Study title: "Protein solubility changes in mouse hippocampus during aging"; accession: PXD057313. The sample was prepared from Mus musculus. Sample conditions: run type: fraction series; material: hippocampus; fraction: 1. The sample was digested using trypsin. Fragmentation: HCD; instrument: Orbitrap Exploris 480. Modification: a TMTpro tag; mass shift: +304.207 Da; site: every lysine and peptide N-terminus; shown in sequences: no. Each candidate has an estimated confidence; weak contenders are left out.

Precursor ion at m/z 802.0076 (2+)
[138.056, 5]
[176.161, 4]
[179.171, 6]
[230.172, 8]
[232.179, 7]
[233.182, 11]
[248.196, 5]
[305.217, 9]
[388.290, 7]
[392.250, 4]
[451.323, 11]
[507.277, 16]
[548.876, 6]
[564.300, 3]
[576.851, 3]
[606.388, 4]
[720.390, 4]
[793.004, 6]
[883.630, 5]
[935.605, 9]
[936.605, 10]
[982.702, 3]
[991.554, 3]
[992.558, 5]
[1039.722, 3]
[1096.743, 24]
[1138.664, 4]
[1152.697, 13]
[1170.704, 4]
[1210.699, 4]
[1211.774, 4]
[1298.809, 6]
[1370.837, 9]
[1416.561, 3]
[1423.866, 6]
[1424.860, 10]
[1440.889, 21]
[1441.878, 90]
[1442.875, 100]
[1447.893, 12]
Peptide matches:
1) SDGGVKK 99%
Calculated monoisotopic mass: 1601.9922 Da; Error: +5.2 ppm; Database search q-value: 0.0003; From protein: Calcium/calmodulin-dependent protein kinase type II subunit gamma (Camk2g, Q923T9); Location: 325-331; Species: Mus musculus; Stretches of unproven order: none
Peak identities:
tag ion 305.217
b1 392.250
y1 451.323
b2 507.277
y5^2+ 548.876
b3 564.300
b6^2+ 576.851
y6^2+ 606.388
b5 720.390
p-H2O^2+ 793.004
y2 883.630
y3 982.702
y4 1039.722
y5 1096.743
b6 1152.697
y6 1211.774